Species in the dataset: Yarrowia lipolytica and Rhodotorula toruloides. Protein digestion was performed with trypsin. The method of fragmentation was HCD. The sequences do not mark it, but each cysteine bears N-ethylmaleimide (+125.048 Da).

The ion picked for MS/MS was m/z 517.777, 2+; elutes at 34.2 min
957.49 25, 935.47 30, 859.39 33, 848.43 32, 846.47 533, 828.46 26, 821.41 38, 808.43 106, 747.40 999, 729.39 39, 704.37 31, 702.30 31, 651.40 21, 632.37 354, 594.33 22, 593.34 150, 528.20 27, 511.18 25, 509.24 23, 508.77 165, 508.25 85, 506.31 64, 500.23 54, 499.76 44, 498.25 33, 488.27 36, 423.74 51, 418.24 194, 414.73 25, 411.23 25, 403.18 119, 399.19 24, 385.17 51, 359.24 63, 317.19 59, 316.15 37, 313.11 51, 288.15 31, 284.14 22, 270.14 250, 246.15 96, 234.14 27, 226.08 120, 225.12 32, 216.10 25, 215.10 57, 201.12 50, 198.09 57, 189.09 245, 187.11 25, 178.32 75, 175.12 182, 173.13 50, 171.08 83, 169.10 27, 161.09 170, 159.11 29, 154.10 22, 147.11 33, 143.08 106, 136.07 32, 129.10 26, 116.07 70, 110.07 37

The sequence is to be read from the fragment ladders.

At charge 2+, a precursor m/z of 517.777 gives a neutral mass of 1033.539 Da.

y ions, from the C-terminus, starting at water plus a proton (19.018):
y1 175.12: +156.10 = R
y2 246.15: +71.03 = A
y3 317.19: +71.04 = A
y4 418.24: +101.05 = T
y6 632.37: +214.13 = a gap (could be L/I + T, in either order)
y7 747.40: +115.03 = D
y8 846.47: +99.07 = V
From the last y ion to the whole peptide (MH+): 188.08 = a gap (could be G + M, or S + T, in either order)

Here is the b series, read from the N-terminus and starting from a proton (1.007):
b2 189.09: +188.08 = a gap (could be S + T, in either order)
b3 288.15: +99.06 = V
b4 403.18: +115.03 = D

What the steps support is (188.08 Da)VD(214.13 Da)TAAR; they leave the rest open.

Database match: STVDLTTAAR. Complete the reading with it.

188.08: ST, 188.080 by calculation
214.13: LT, 214.132 by calculation
The peptide's calculated mass is 1033.540 Da.

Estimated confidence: almost certain, 99%
Labelled peaks: [(175.12, "y1"), (246.15, "y2"), (317.19, "y3"), (418.24, "y4"), (632.37, "y6"), (747.40, "y7"), (846.47, "y8"), (423.74, "y8^2"), (189.09, "b2"), (288.15, "b3"), (403.18, "b4"), (729.39, "y7-H2O"), (828.46, "y8-H2O"), (414.73, "y8-H2O^2"), (171.08, "b2-H2O"), (270.14, "b3-H2O"), (385.17, "b4-H2O"), (498.25, "b5-H2O"), (161.09, "a2"), (508.77, "prec-H2O^2"), (143.08, "int AA"), (173.13, "int TV-CO"), (187.11, "int VD-CO"), (201.12, "int TV"), (215.10, "int VD"), (316.15, "int TVD")]